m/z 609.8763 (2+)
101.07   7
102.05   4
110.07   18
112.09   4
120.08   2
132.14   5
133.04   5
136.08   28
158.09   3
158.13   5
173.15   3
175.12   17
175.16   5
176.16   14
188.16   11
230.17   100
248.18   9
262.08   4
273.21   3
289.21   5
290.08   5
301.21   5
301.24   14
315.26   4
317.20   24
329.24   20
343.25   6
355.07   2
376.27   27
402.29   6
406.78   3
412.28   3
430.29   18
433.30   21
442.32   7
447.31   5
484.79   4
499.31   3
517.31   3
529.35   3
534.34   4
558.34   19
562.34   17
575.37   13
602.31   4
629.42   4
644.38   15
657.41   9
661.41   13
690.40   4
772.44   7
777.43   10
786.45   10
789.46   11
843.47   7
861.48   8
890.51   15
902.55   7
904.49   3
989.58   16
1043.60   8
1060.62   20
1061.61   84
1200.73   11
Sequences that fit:
1) [TMT6plex]-SIQVEGK[TMT6plex] (99%)
Calculated mass: 1217.7385 Da
Explained intensity: 44%
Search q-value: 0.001
Species: Nematostella vectensis
Stretches of unproven order: none
Marked peaks:
230.17  cleaved tag
376.27  y1
317.20  b1
433.30  y2
558.34  b3
430.29  b2
562.34  y3
644.38  y4-NH3
661.41  y4
789.46  y5
786.45  b5
657.41  b4
902.55  y6
772.44  y5-NH3
843.47  b6
101.07  immonium Q
402.29  a2
289.21  a1
629.42  a4
102.05  immonium E
412.28  b2-H2O

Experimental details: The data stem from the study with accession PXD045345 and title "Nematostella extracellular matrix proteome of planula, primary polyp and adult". Source species: Nematostella vectensis. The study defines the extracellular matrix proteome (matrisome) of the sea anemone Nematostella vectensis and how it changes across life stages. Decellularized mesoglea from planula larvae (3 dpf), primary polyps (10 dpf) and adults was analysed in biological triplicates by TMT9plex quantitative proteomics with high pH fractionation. Sample details: material: decellularized mesoglea (extracellular matrix). enzyme=trypsin. Run on Q Exactive.